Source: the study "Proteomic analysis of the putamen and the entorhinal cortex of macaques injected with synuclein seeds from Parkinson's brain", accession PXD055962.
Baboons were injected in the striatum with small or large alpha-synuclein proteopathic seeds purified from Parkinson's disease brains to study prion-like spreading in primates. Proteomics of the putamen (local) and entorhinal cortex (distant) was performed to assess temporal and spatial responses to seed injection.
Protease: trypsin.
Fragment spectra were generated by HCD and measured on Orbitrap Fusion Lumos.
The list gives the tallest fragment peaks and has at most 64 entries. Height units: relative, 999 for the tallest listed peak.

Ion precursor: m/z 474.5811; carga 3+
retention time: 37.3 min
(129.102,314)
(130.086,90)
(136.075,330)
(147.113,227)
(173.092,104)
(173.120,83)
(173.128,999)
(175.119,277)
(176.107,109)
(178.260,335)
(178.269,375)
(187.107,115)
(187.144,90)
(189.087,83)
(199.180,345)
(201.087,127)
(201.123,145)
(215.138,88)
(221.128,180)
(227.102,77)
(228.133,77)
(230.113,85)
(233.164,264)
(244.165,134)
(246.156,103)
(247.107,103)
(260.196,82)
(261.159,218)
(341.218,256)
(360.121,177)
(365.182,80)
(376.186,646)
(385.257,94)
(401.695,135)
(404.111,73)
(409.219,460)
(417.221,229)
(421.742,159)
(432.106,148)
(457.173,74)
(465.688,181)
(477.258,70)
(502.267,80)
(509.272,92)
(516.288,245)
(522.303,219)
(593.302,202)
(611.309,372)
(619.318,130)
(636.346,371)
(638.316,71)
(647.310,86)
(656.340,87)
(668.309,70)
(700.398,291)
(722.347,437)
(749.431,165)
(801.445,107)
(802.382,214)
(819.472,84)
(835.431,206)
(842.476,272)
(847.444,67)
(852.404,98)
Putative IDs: {"SLYSEPFKEPPK": "90%"}
PTMs: none; Elemental formula: C67H100N14O20; Error: -1.7 ppm; Matched intensity: 29%; Source protein: Microtubule associated protein 6 (MAP6, A0A8I5NZJ8); Position in protein: 363-374; Neutral mass: 1420.721 Da
What each peak is: 129.102: y1-H2O+, 130.086: y1-NH3+, 136.075: imm. Y, 147.113: y1+, 173.128: a2+, 201.123: b2+, 244.165: y2+, 341.218: y3+, 421.742: y7++, 477.258: y8-H2O++, 502.267: EPFK internal, 611.309: y10++, 638.316: b11++, 842.476: y7+